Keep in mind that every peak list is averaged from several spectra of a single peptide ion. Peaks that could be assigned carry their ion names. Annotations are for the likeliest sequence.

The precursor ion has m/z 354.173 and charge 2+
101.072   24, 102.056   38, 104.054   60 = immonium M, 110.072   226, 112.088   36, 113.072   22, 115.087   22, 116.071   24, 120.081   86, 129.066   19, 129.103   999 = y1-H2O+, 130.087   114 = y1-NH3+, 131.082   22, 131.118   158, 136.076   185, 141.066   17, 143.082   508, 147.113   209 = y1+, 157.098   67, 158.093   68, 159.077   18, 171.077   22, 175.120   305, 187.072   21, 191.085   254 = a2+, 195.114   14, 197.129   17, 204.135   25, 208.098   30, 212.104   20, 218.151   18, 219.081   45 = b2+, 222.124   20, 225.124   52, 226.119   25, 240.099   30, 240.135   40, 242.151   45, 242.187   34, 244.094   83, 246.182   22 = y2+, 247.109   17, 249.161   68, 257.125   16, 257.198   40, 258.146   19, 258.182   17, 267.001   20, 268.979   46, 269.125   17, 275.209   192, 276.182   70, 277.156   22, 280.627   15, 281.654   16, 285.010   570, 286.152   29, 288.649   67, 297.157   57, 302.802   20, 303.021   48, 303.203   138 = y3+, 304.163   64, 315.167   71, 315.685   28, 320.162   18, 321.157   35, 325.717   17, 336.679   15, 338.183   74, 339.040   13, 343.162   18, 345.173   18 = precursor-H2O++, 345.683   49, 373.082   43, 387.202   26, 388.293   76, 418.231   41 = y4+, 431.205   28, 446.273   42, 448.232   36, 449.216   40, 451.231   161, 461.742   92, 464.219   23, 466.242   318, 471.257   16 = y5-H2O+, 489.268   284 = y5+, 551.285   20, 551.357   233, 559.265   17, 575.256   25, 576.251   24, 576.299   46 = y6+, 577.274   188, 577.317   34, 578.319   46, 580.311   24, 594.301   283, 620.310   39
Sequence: MSADGVK
Estimated confidence: 50%
Other candidates: SMADGVK (50%)

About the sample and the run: Derived from Escherichia coli. How were the ions fragmented? By HCD.